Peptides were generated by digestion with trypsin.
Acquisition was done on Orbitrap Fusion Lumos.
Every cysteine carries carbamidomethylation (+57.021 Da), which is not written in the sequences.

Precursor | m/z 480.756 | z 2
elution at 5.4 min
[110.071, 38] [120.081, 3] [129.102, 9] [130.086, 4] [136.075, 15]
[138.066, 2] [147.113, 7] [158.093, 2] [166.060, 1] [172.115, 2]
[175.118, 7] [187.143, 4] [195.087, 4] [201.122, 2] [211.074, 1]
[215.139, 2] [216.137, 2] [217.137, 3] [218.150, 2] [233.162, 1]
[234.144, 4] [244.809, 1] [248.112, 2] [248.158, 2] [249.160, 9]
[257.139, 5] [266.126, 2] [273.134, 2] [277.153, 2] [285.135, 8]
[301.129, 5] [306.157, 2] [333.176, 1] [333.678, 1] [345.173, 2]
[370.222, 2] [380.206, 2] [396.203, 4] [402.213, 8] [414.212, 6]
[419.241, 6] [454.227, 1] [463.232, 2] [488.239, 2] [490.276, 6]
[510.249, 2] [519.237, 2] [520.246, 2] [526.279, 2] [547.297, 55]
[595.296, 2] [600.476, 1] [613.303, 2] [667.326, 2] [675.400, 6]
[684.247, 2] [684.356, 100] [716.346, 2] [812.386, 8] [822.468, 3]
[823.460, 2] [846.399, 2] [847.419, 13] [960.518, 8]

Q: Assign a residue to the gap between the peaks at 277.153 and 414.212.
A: Spacing 137.059 -> histidine (H), residue mass 137.059.

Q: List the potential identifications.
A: LYHGAPFR (99%)

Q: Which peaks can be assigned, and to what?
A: 110.071 (immonium H), 120.081 (immonium F), 136.075 (immonium Y), 158.093 (y1-NH3), 175.118 (y1), 195.087 (HG internal), 249.160 (a2), 266.126 (HGA internal), 273.134 (YH-CO internal), 277.153 (b2), 301.129 (YH internal), 396.203 (b3-H2O), 402.213 (y3-NH3), 414.212 (b3), 419.241 (y3), 490.276 (y4), 547.297 (y5), 667.326 (y6-NH3), 684.356 (y6), 847.419 (y7)

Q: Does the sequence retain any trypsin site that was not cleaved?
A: No missed cleavages.

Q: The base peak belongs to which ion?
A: The peak at m/z 684.356 is assigned to y6, which represents the last 6 residues (HGAPFR), charge 1+.

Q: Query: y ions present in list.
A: y1, y3, y4, y5, y6 and y7.

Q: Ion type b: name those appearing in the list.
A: b2 and b3.